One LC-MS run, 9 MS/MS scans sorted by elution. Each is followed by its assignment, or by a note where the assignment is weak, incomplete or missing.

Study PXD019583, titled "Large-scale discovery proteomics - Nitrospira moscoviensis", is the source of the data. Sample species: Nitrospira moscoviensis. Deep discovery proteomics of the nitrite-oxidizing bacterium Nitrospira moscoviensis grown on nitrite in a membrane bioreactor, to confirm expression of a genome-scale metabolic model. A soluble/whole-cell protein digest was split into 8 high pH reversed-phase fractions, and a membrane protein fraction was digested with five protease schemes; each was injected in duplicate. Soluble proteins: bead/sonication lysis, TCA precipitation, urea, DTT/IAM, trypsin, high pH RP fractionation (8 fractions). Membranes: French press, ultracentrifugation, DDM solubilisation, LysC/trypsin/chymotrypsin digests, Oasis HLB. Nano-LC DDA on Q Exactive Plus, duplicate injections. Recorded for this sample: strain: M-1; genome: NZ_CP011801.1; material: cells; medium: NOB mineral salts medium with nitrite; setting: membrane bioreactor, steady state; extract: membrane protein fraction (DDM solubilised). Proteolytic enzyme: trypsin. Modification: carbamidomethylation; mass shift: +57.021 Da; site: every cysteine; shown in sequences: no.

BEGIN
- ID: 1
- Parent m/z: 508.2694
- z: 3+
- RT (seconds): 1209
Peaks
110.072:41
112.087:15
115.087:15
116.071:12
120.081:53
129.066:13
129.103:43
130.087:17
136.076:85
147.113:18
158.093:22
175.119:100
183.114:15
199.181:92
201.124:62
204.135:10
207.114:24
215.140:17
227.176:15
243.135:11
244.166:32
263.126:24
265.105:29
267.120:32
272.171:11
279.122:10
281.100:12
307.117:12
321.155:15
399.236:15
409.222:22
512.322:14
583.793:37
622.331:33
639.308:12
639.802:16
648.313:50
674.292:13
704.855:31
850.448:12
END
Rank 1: LLECRLDNVAYR with an M+1 precursor
Conf.: high, 99%
Annotation: 175.119 = y1 | 409.222 = y3 | 622.331 = y5 | 850.448 = y7 | 583.793 = y9(2+) | 648.313 = y10(2+) | 704.855 = y11(2+) | 227.176 = b2 | 158.093 = y1-17 | 321.155 = y2-17 | 639.308 = y10-18(2+) | 639.802 = y10-17(2+) | 199.181 = a2 | 215.140 = internal-LE-28 | 243.135 = internal-LE | 112.087 = R-17 immonium | 136.076 = Y immonium

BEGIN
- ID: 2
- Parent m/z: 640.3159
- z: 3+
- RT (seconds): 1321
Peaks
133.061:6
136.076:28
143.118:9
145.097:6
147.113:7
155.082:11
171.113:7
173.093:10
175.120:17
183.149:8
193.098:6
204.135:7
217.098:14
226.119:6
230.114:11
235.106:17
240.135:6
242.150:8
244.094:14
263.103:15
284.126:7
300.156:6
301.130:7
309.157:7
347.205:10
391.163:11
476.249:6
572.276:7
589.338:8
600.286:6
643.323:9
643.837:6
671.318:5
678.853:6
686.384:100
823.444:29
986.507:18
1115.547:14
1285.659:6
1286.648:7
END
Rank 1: FDQATAGLEYHPIETAR
Conf.: high, 99%
Annotation: 175.120 = y1 | 347.205 = y3 | 476.249 = y4 | 589.338 = y5 | 686.384 = y6 | 823.444 = y7 | 986.507 = y8 | 1115.547 = y9 | 1285.659 = y11 | 678.853 = y12(2+) | 263.103 = b2 | 391.163 = b3 | 230.114 = y4-17(2+) | 235.106 = a2 | 143.118 = internal-GL-28 | 145.097 = internal-AT-28 | 155.082 = internal-AT-18 | 171.113 = internal-GL | 173.093 = internal-AT | 242.150 = internal-AGL | 244.094 = internal-DQ | 300.156 = internal-GLE | 301.130 = internal-YH | 136.076 = Y immonium

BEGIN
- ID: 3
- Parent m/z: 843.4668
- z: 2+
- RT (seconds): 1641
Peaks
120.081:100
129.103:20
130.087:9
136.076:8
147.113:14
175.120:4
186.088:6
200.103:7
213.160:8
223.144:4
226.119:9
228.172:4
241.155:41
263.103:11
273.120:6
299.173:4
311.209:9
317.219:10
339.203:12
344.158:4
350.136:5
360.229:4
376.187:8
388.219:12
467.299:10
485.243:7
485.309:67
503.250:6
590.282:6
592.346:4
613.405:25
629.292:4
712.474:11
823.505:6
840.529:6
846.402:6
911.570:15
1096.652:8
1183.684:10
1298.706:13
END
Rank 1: (fo)-VLFDSGQAQVKPAGLK
Conf.: fairly high, 85%
Annotation: 147.113 = y1 | 317.219 = y3 | 485.309 = y5 | 613.405 = y6 | 712.474 = y7 | 840.529 = y8 | 911.570 = y9 | 1096.652 = y11 | 1183.684 = y12 | 592.346 = y12(2+) | 1298.706 = y13 | 241.155 = b2 | 503.250 = b4 | 590.282 = b5 | 846.402 = b8 | 129.103 = y1-18 | 130.087 = y1-17 | 823.505 = y8-17 | 223.144 = b2-18 | 485.243 = b4-18 | 629.292 = b6-18 | 213.160 = a2 | 360.229 = a3 | 186.088 = internal-GQ | 200.103 = internal-QA | 226.119 = internal-PAG | 228.172 = internal-VK | 263.103 = internal-FD | 273.120 = internal-SGQ | 299.173 = internal-AQV | 339.203 = internal-PAGL | 344.158 = internal-SGQA | 350.136 = internal-FDS | 376.187 = internal-LFD | 120.081 = F immonium

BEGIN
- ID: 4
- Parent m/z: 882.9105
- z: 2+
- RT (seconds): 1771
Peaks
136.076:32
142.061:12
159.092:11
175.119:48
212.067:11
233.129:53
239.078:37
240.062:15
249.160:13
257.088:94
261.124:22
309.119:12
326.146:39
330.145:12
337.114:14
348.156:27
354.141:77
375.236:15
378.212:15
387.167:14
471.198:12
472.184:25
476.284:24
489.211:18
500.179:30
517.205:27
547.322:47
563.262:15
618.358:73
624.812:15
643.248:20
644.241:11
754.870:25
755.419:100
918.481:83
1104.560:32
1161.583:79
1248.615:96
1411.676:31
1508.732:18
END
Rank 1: (fo)-NNPYSGWYHAATTVR
Conf.: medium, 80%
Annotation: 175.119 = y1 | 375.236 = y3 | 476.284 = y4 | 547.322 = y5 | 618.358 = y6 | 755.419 = y7 | 378.212 = y7(2+) | 918.481 = y8 | 1104.560 = y9 | 1161.583 = y10 | 1248.615 = y11 | 624.812 = y11(2+) | 1411.676 = y12 | 1508.732 = y13 | 754.870 = y13(2+) | 257.088 = b2 | 354.141 = b3 | 517.205 = b4 | 239.078 = b2-18 | 240.062 = b2-17 | 337.114 = b3-17 | 500.179 = b4-17 | 643.248 = b6-18 | 326.146 = a3 | 489.211 = a4 | 233.129 = internal-PY-28 | 261.124 = internal-PY | 330.145 = internal-PYS-18 | 348.156 = internal-PYS | 136.076 = Y immonium | 159.092 = W immonium

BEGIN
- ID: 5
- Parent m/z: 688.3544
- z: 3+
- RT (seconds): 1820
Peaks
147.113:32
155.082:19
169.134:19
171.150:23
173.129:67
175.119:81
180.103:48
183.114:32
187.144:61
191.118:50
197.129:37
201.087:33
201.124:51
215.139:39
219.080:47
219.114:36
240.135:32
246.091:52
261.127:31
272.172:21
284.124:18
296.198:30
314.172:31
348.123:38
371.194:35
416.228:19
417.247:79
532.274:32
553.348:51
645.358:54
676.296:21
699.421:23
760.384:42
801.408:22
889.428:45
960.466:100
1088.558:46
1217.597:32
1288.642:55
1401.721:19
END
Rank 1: VTIM(ox)AEIAEKAEDIDIER with an M+1 precursor
Conf.: high, 99%
Annotation: 175.119 = y1 | 417.247 = y3 | 645.358 = y5 | 760.384 = y6 | 889.428 = y7 | 960.466 = y8 | 1088.558 = y9 | 1217.597 = y10 | 1288.642 = y11 | 1401.721 = y12 | 801.408 = y14(2+) | 201.124 = b2 | 183.114 = b2-18 | 296.198 = b3-18 | 173.129 = a2 | 187.144 = internal-TI-28 | 197.129 = internal-TI-18 | 201.087 = internal-AE | 215.139 = internal-TI | 219.080 = internal-M(ox)A | 261.127 = internal-IM(ox) | 314.172 = internal-AEI | 348.123 = internal-M(ox)AE

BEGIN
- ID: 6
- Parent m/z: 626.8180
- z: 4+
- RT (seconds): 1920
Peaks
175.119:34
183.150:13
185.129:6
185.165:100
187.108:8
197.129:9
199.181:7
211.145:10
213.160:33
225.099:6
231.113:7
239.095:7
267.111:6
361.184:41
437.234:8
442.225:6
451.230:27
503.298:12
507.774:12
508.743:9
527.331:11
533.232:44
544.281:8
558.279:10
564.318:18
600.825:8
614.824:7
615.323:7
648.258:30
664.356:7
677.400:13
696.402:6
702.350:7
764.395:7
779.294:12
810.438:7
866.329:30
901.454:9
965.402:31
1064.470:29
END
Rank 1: VIVDPLSHEISHIVVSMN(deam)GDGER
Conf.: fairly high, 90%
Annotation: 175.119 = y1 | 361.184 = y3 | 533.232 = y5 | 648.258 = y6 | 779.294 = y7 | 866.329 = y8 | 965.402 = y9 | 1064.470 = y10 | 213.160 = b2 | 664.356 = b12(2+) | 185.165 = a2 | 183.150 = internal-PL-28 | 187.108 = internal-VS | 211.145 = internal-PL | 225.099 = internal-SH | 267.111 = internal-HE

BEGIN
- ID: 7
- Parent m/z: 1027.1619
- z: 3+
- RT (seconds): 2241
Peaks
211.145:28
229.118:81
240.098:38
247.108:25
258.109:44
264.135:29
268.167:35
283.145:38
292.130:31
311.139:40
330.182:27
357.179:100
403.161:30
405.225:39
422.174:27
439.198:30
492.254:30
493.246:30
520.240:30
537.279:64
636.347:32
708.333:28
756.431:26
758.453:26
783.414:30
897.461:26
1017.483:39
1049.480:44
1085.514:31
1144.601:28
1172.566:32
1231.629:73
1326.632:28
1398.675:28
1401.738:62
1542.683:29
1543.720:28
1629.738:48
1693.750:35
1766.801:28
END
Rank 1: VEQYFLSIPAVHSTDAM(ox)SGMNFVFNTR with an M+2 precursor
Conf.: fairly high, 90%
Annotation: 537.279 = y4 | 636.347 = y5 | 783.414 = y6 | 897.461 = y7 | 1085.514 = y9 | 1172.566 = y10 | 1693.750 = y15 | 1049.480 = y19(2+) | 229.118 = b2 | 357.179 = b3 | 520.240 = b4 | 1326.632 = y12-64 | 1629.738 = y15-64 | 1766.801 = y16-64 | 1017.483 = y19-64(2+) | 268.167 = internal-PAV | 405.225 = internal-PAVH | 439.198 = internal-QYF | 492.254 = internal-PAVHS

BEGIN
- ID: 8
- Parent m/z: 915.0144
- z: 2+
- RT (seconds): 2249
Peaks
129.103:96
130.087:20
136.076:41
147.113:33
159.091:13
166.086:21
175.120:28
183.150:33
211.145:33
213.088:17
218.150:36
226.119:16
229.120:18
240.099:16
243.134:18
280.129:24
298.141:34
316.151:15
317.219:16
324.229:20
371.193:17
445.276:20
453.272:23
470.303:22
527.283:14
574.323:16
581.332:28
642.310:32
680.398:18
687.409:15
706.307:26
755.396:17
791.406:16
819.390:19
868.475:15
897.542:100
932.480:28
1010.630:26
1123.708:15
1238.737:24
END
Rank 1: (fo)-ISSM(ox)KDLLPILEQVAK
Conf.: fairly high, 85%
Annotation: 147.113 = y1 | 218.150 = y2 | 317.219 = y3 | 445.276 = y4 | 574.323 = y5 | 687.409 = y6 | 897.542 = y8 | 1010.630 = y9 | 1123.708 = y10 | 1238.737 = y11 | 229.120 = b2 | 316.151 = b3 | 706.307 = b6 | 819.390 = b7 | 932.480 = b8 | 129.103 = y1-18 | 130.087 = y1-17 | 298.141 = b3-18 | 527.283 = b5-64 | 642.310 = b6-64 | 755.396 = b7-64 | 868.475 = b8-64 | 183.150 = internal-LP-28 | 211.145 = internal-LP | 243.134 = internal-LE | 324.229 = internal-LLP | 371.193 = internal-LEQ | 453.272 = internal-PILE | 581.332 = internal-PILEQ | 680.398 = internal-PILEQV

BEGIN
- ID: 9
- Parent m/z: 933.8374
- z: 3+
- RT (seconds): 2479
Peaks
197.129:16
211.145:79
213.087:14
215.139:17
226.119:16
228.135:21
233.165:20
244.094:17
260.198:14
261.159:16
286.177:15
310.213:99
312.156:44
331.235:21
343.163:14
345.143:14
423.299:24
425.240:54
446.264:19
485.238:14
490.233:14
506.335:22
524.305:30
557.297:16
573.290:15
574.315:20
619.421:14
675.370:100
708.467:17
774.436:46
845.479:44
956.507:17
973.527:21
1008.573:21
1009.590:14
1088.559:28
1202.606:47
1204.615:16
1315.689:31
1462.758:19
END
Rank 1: DVPLVITLAADGGLFLNDQAVTQDALK with an M+2 precursor
Conf.: high, 98%
Annotation: 260.198 = y2 | 331.235 = y3 | 446.264 = y4 | 574.315 = y5 | 675.370 = y6 | 774.436 = y7 | 845.479 = y8 | 973.527 = y9 | 1088.559 = y10 | 1202.606 = y11 | 1315.689 = y12 | 1462.758 = y13 | 312.156 = b3 | 425.240 = b4 | 524.305 = b5 | 557.297 = y5-17 | 956.507 = y9-17 | 197.129 = internal-VP | 211.145 = internal-PL | 215.139 = internal-IT | 228.135 = internal-LN | 233.165 = internal-LF-28 | 244.094 = internal-DQ | 261.159 = internal-LF | 286.177 = internal-TLA | 310.213 = internal-VPL | 343.163 = internal-LND | 345.143 = internal-TQD | 423.299 = internal-PLVI | 490.233 = internal-FLND